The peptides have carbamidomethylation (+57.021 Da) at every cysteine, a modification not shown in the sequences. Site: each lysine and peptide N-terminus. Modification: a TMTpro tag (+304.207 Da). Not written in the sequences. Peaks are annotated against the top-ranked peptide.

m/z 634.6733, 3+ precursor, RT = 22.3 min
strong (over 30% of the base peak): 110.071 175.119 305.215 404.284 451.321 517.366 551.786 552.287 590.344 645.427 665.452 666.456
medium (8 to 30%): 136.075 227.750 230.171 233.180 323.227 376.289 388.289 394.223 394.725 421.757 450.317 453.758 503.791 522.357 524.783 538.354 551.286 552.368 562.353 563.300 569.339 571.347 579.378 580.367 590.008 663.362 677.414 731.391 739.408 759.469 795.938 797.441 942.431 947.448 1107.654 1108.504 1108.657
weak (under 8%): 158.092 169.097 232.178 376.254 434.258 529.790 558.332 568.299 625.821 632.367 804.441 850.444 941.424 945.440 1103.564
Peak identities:
451.321	y(1) +K
579.378	y(2) +Q
739.408	y(3) +C
404.284	b(1) +V
517.366	b(2) +L
645.427	b(3) +Q
759.469	b(4) +N
562.353	y(2)-NH3
850.444	y(4)-NH3
376.289	a(1)
305.215	tag ion
Assignment: VLQNM(+15.99)EQCQK [0.99]
Chemical formula: C67[13C]14H138N18[15N]4O25S2 | Backbone bonds with an ion: 7 of 9 | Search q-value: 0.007 | Precursor neutral mass: 1900.998 Da | Order not shown by the fragments: M5-Q7

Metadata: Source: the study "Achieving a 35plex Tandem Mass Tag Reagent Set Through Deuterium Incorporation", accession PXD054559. organism=Homo sapiens. Conditions of this sample: material: cells. Enzyme used for proteolysis: trypsin. The fragments were produced by HCD.